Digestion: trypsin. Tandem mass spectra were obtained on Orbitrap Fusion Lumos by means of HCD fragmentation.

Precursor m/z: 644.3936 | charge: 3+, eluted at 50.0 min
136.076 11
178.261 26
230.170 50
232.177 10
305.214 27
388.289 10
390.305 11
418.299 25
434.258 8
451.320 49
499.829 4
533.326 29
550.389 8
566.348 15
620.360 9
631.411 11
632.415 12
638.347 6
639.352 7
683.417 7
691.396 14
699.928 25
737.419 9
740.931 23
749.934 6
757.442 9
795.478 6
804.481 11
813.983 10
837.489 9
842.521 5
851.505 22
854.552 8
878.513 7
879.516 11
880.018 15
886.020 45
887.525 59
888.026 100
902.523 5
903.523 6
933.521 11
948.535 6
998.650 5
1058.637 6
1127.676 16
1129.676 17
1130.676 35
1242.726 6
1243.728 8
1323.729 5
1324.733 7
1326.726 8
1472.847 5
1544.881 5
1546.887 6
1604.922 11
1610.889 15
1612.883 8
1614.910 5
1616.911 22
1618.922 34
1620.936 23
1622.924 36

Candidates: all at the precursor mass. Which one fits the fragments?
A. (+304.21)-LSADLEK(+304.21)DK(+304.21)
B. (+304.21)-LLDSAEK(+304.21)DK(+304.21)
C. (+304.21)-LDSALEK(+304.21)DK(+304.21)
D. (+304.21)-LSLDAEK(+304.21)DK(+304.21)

C, (+304.21)-LDSALEK(+304.21)DK(+304.21). Totals of matched b and y ions: 12 for A, 11 for B, 14 for C and 11 for D.

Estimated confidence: 99%
Peak assignments:
  451.320 y1
  533.326 b2
  305.214 cleaved tag
  418.299 b1
  699.928 y7 2+
  740.931 b8 2+
  566.348 y2
  691.396 b4
  804.481 b5
  933.521 b6
  390.305 a1
  757.442 y8 2+
  620.360 b3
  683.417 b7 2+
  998.650 y3
  499.829 y3 2+